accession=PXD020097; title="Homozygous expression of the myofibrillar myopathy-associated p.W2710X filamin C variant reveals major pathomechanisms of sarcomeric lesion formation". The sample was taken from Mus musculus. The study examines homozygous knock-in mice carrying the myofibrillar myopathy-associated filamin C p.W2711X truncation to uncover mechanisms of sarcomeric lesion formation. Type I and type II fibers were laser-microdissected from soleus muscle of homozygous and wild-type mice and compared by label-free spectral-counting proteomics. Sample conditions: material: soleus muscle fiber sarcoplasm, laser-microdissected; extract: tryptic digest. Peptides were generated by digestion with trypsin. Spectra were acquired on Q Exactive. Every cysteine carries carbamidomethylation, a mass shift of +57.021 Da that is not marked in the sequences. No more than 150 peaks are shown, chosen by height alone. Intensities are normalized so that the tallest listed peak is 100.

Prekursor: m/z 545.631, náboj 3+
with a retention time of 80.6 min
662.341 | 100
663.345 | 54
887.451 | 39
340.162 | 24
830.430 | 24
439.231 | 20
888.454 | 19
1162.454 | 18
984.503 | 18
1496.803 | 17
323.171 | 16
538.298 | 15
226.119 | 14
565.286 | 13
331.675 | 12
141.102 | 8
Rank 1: PQNVVLPGPAPWGFR (0.99)
Modified residues: none; Formula: C78H115N21O18; Monoisotopic mass: 1633.8729 Da; Intensity explained: 89%; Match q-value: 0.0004; Organism: Mus musculus
Marked peaks: 565.29: y4, 662.34: y5, 331.68: y5^2+, 830.43: y7, 887.45: y8, 984.50: y9, 226.12: b2, 340.16: b3, 439.23: b4, 538.30: b5, 323.17: int(PGPA), 663.35: y5 13C, 888.45: y8 13C